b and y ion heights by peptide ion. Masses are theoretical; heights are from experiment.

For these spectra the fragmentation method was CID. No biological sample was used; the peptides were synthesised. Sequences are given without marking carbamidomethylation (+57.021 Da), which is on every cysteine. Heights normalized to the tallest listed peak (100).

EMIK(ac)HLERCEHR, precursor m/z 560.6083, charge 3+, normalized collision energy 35
• m/z = 175.12; int = 10; id = y1
• m/z = 261.09; int = 9; id = b2
• m/z = 301.13; int = 2; id = y4(2+)
• m/z = 312.18; int = 43; id = y2
• m/z = 341.17; int = 5; id = b5(2+)
• m/z = 374.17; int = 3; id = b3
• m/z = 379.18; int = 15; id = y5(2+)
• m/z = 397.72; int = 1; id = b6(2+)
• m/z = 441.22; int = 2; id = y3
• m/z = 443.70; int = 20; id = y6(2+)
• m/z = 462.24; int = 1; id = b7(2+)
• m/z = 500.24; int = 36; id = y7(2+)
• m/z = 540.29; int = 7; id = b8(2+)
• m/z = 544.28; int = 8; id = b4
• m/z = 568.77; int = 88; id = y8(2+)
• m/z = 601.25; int = 6; id = y4
• m/z = 620.30; int = 3; id = b9(2+)
• m/z = 653.83; int = 87; id = y9(2+)
• m/z = 681.34; int = 20; id = b5
• m/z = 684.82; int = 32; id = b10(2+)
• m/z = 710.37; int = 100; id = y10(2+)
• m/z = 753.35; int = 20; id = b11(2+)
• m/z = 757.35; int = 3; id = y5
• m/z = 775.89; int = 8; id = y11(2+)
• m/z = 794.42; int = 4; id = b6
• m/z = 886.39; int = 2; id = y6
• m/z = 923.47; int = 2; id = b7

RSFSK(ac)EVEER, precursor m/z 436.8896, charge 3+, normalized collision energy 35
• m/z = 175.12; int = 12; id = y1
• m/z = 217.11; int = 2; id = y3(2+)
• m/z = 239.62; int = 7; id = b4(2+)
• m/z = 244.14; int = 2; id = b2
• m/z = 266.64; int = 27; id = y4(2+)
• m/z = 304.16; int = 49; id = y2
• m/z = 324.68; int = 17; id = b5(2+)
• m/z = 331.16; int = 7; id = y5(2+)
• m/z = 389.20; int = 100; id = b6(2+)
• m/z = 391.21; int = 14; id = b3
• m/z = 416.21; int = 23; id = y6(2+)
• m/z = 433.20; int = 7; id = y3
• m/z = 459.73; int = 3; id = y7(2+)
• m/z = 478.24; int = 15; id = b4
• m/z = 503.25; int = 16; id = b8(2+)
• m/z = 532.27; int = 64; id = y4
• m/z = 533.26; int = 16; id = y8(2+)
• m/z = 567.77; int = 5; id = b9(2+)
• m/z = 648.35; int = 19; id = b5
• m/z = 661.32; int = 46; id = y5
• m/z = 777.39; int = 31; id = b6
• m/z = 876.46; int = 2; id = b7

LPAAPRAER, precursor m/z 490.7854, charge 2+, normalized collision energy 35
• m/z = 175.12; int = 43; id = y1
• m/z = 211.14; int = 9; id = b2
• m/z = 282.18; int = 9; id = b3
• m/z = 304.16; int = 2; id = y2
• m/z = 314.68; int = 9; id = y5(2+)
• m/z = 350.20; int = 24; id = y6(2+)
• m/z = 353.22; int = 8; id = b4
• m/z = 375.20; int = 9; id = y3
• m/z = 385.72; int = 22; id = y7(2+)
• m/z = 403.73; int = 13; id = b8(2+)
• m/z = 434.24; int = 100; id = y8(2+)
• m/z = 450.27; int = 2; id = b5
• m/z = 531.30; int = 1; id = y4
• m/z = 606.37; int = 7; id = b6
• m/z = 628.35; int = 20; id = y5
• m/z = 677.41; int = 3; id = b7
• m/z = 699.39; int = 15; id = y6
• m/z = 770.43; int = 14; id = y7
• m/z = 806.45; int = 86; id = b8
• m/z = 867.48; int = 4; id = y8

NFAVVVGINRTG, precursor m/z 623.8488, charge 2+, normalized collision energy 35
• m/z = 262.12; int = 20; id = b2
• m/z = 333.16; int = 56; id = b3
• m/z = 358.71; int = 1; id = y7(2+)
• m/z = 408.24; int = 3; id = y8(2+)
• m/z = 432.22; int = 60; id = b4
• m/z = 447.23; int = 37; id = y4
• m/z = 457.77; int = 1; id = y9(2+)
• m/z = 493.29; int = 4; id = y10(2+)
• m/z = 531.29; int = 64; id = b5
• m/z = 535.81; int = 3; id = b10(2+)
• m/z = 560.32; int = 38; id = y5
• m/z = 566.83; int = 2; id = y11(2+)
• m/z = 586.33; int = 8; id = b11(2+)
• m/z = 617.34; int = 48; id = y6
• m/z = 630.36; int = 15; id = b6
• m/z = 687.38; int = 18; id = b7
• m/z = 716.40; int = 76; id = y7
• m/z = 800.47; int = 28; id = b8
• m/z = 815.47; int = 100; id = y8
• m/z = 914.51; int = 41; id = b9
• m/z = 985.58; int = 25; id = y10

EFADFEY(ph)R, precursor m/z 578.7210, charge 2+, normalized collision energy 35
• m/z = 175.12; int = 6; id = y1
• m/z = 277.12; int = 5; id = b2
• m/z = 347.63; int = 2; id = y4(2+)
• m/z = 348.16; int = 1; id = b3
• m/z = 405.15; int = 4; id = y5(2+)
• m/z = 418.15; int = 25; id = y2
• m/z = 440.67; int = 17; id = y6(2+)
• m/z = 463.18; int = 4; id = b4
• m/z = 514.20; int = 15; id = y7(2+)
• m/z = 547.19; int = 100; id = y3
• m/z = 610.25; int = 2; id = b5
• m/z = 694.26; int = 34; id = y4
• m/z = 739.29; int = 3; id = b6
• m/z = 809.29; int = 24; id = y5
• m/z = 880.32; int = 10; id = y6
• m/z = 982.32; int = 6; id = b7
• m/z = 1027.39; int = 3; id = y7

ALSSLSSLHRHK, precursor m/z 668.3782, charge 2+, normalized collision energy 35
• m/z = 272.16; int = 3; id = b3
• m/z = 284.17; int = 14; id = y2
• m/z = 359.19; int = 9; id = b4
• m/z = 432.74; int = 6; id = y7(2+)
• m/z = 440.27; int = 37; id = y3
• m/z = 472.28; int = 9; id = b5
• m/z = 489.29; int = 9; id = y8(2+)
• m/z = 526.80; int = 9; id = b10(2+)
• m/z = 532.80; int = 9; id = y9(2+)
• m/z = 559.31; int = 23; id = b6
• m/z = 576.32; int = 60; id = y10(2+)
• m/z = 577.33; int = 66; id = y4
• m/z = 595.33; int = 100; id = b11(2+)
• m/z = 632.86; int = 11; id = y11(2+)
• m/z = 646.34; int = 29; id = b7
• m/z = 690.42; int = 20; id = y5
• m/z = 759.42; int = 11; id = b8
• m/z = 777.45; int = 34; id = y6
• m/z = 864.48; int = 77; id = y7
• m/z = 896.48; int = 34; id = b9
• m/z = 977.56; int = 14; id = y8
• m/z = 1052.58; int = 71; id = b10
• m/z = 1064.60; int = 6; id = y9
• m/z = 1151.63; int = 11; id = y10
• m/z = 1189.64; int = 29; id = b11

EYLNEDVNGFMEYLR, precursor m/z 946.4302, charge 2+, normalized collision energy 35
• m/z = 288.20; int = 5; id = y2
• m/z = 293.11; int = 3; id = b2
• m/z = 406.20; int = 2; id = b3
• m/z = 451.27; int = 25; id = y3
• m/z = 458.22; int = 2; id = y7(2+)
• m/z = 520.24; int = 3; id = b4
• m/z = 580.31; int = 33; id = y4
• m/z = 649.28; int = 7; id = b5
• m/z = 711.35; int = 58; id = y5
• m/z = 743.84; int = 4; id = y12(2+)
• m/z = 764.31; int = 6; id = b6
• m/z = 800.38; int = 30; id = y13(2+)
• m/z = 858.42; int = 17; id = y6
• m/z = 863.38; int = 15; id = b7
• m/z = 881.91; int = 2; id = y14(2+)
• m/z = 915.44; int = 60; id = y7
• m/z = 977.42; int = 7; id = b8
• m/z = 1029.48; int = 100; id = y8
• m/z = 1034.44; int = 4; id = b9
• m/z = 1128.55; int = 27; id = y9
• m/z = 1181.51; int = 9; id = b10
• m/z = 1243.58; int = 48; id = y10
• m/z = 1312.55; int = 7; id = b11
• m/z = 1372.62; int = 17; id = y11
• m/z = 1441.59; int = 8; id = b12
• m/z = 1486.66; int = 23; id = y12
• m/z = 1599.75; int = 2; id = y13
• m/z = 1604.66; int = 3; id = b13
• m/z = 1717.74; int = 5; id = b14

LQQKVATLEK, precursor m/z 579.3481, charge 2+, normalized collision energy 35
• m/z = 242.15; int = 38; id = b2
• m/z = 276.16; int = 11; id = y2
• m/z = 370.21; int = 14; id = b3
• m/z = 385.23; int = 4; id = b7(2+)
• m/z = 389.24; int = 10; id = y3
• m/z = 394.75; int = 1; id = y7(2+)
• m/z = 458.78; int = 8; id = y8(2+)
• m/z = 490.29; int = 27; id = y4
• m/z = 498.30; int = 10; id = b4
• m/z = 506.30; int = 4; id = b9(2+)
• m/z = 522.81; int = 12; id = y9(2+)
• m/z = 561.32; int = 100; id = y5
• m/z = 597.37; int = 17; id = b5
• m/z = 660.39; int = 56; id = y6
• m/z = 668.41; int = 17; id = b6
• m/z = 769.46; int = 11; id = b7
• m/z = 788.49; int = 63; id = y7
• m/z = 882.54; int = 15; id = b8
• m/z = 916.55; int = 100; id = y8
• m/z = 1011.58; int = 29; id = b9

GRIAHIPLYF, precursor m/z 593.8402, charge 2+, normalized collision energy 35
• m/z = 268.16; int = 2; id = b5(2+)
• m/z = 324.70; int = 3; id = b6(2+)
• m/z = 327.21; int = 5; id = b3
• m/z = 329.15; int = 18; id = y2
• m/z = 373.23; int = 10; id = b7(2+)
• m/z = 398.25; int = 3; id = b4
• m/z = 429.77; int = 86; id = b8(2+)
• m/z = 430.74; int = 11; id = y7(2+)
• m/z = 442.23; int = 1; id = y3
• m/z = 487.28; int = 2; id = y8(2+)
• m/z = 511.30; int = 100; id = b9(2+)
• m/z = 535.31; int = 11; id = b5
• m/z = 539.29; int = 62; id = y4
• m/z = 565.33; int = 26; id = y9(2+)
• m/z = 648.39; int = 98; id = b6
• m/z = 652.37; int = 6; id = y5
• m/z = 745.45; int = 1; id = b7
• m/z = 789.43; int = 3; id = y6
• m/z = 858.53; int = 15; id = b8
• m/z = 1021.59; int = 6; id = b9

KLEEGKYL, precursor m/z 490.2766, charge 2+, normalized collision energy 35
• m/z = 242.19; int = 9; id = b2
• m/z = 250.64; int = 2; id = b4(2+)
• m/z = 279.15; int = 2; id = b5(2+)
• m/z = 295.17; int = 51; id = y2
• m/z = 343.20; int = 1; id = b6(2+)
• m/z = 371.23; int = 10; id = b3
• m/z = 423.26; int = 4; id = y3
• m/z = 424.73; int = 73; id = b7(2+)
• m/z = 426.23; int = 8; id = y7(2+)
• m/z = 480.28; int = 36; id = y4
• m/z = 500.27; int = 6; id = b4
• m/z = 557.29; int = 11; id = b5
• m/z = 609.32; int = 14; id = y5
• m/z = 685.39; int = 100; id = b6
• m/z = 738.37; int = 34; id = y6
• m/z = 848.45; int = 6; id = b7
• m/z = 851.45; int = 48; id = y7

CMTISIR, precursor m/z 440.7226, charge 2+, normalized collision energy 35
• m/z = 175.12; int = 4; id = y1
• m/z = 288.20; int = 4; id = y2
• m/z = 292.08; int = 29; id = b2
• m/z = 375.24; int = 36; id = y3
• m/z = 393.13; int = 15; id = b3
• m/z = 488.32; int = 31; id = y4
• m/z = 506.21; int = 2; id = b4
• m/z = 589.37; int = 100; id = y5
• m/z = 720.41; int = 4; id = y6

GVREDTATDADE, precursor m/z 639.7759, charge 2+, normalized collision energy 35
• m/z = 263.09; int = 22; id = y2
• m/z = 313.20; int = 4; id = b3
• m/z = 334.12; int = 7; id = y3
• m/z = 449.15; int = 12; id = y4
• m/z = 473.22; int = 8; id = b9(2+)
• m/z = 508.74; int = 13; id = b10(2+)
• m/z = 550.20; int = 23; id = y5
• m/z = 557.27; int = 30; id = b5
• m/z = 561.73; int = 3; id = y10(2+)
• m/z = 566.25; int = 100; id = b11(2+)
• m/z = 611.27; int = 3; id = y11(2+)
• m/z = 621.24; int = 27; id = y6
• m/z = 658.32; int = 9; id = b6
• m/z = 722.28; int = 6; id = y7
• m/z = 729.35; int = 33; id = b7
• m/z = 830.40; int = 33; id = b8
• m/z = 837.31; int = 2; id = y8
• m/z = 945.43; int = 20; id = b9
• m/z = 966.35; int = 3; id = y9
• m/z = 1016.46; int = 50; id = b10
• m/z = 1131.49; int = 15; id = b11

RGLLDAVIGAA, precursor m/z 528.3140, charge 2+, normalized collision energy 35
• m/z = 218.11; int = 5; id = y3
• m/z = 331.20; int = 9; id = y4
• m/z = 419.76; int = 4; id = b8(2+)
• m/z = 448.27; int = 34; id = b9(2+)
• m/z = 483.79; int = 100; id = b10(2+)
• m/z = 501.30; int = 5; id = y6
• m/z = 626.36; int = 1; id = b6
• m/z = 725.43; int = 17; id = b7
• m/z = 838.51; int = 23; id = b8
• m/z = 895.54; int = 10; id = b9

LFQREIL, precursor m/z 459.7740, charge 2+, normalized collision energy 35
• m/z = 132.10; int = 4; id = y1
• m/z = 245.19; int = 5; id = y2
• m/z = 261.16; int = 25; id = b2
• m/z = 329.70; int = 3; id = y5(2+)
• m/z = 337.68; int = 8; id = b5(2+)
• m/z = 374.23; int = 1; id = y3
• m/z = 389.22; int = 4; id = b3
• m/z = 394.23; int = 100; id = b6(2+)
• m/z = 403.23; int = 16; id = y6(2+)
• m/z = 530.33; int = 11; id = y4
• m/z = 545.32; int = 4; id = b4
• m/z = 658.39; int = 68; id = y5
• m/z = 674.36; int = 18; id = b5
• m/z = 787.45; int = 81; id = b6
• m/z = 805.46; int = 8; id = y6